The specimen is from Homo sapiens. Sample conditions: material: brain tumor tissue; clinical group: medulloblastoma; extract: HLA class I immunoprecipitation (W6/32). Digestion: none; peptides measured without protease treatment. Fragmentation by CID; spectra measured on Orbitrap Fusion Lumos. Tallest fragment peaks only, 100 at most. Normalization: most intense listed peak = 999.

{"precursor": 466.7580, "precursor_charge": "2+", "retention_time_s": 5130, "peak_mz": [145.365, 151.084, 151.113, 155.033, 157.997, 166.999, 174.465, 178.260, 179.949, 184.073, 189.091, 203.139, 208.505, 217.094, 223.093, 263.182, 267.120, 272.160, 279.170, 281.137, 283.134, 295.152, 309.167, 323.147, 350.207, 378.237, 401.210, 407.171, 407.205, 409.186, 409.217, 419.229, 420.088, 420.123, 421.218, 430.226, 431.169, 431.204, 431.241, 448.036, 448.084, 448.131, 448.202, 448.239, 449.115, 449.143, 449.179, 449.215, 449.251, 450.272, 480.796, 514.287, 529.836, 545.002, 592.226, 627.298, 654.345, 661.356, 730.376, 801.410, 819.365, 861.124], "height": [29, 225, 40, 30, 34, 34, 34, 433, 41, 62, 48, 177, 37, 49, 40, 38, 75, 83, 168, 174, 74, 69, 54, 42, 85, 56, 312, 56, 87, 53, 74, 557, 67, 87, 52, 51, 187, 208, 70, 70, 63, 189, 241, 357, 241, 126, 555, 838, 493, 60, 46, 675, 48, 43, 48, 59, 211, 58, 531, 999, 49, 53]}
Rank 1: SAIFPDVAL
Certainty: 0.70
Alternative assignments: ASLPVDFAI, probability 0.30
Observed mass: 931.501 Da
Fragment ions, assuming the first:
y2 203.139
y5 514.287
y6 661.356
b3 272.160
b4 419.229
b7 730.376
b8 801.410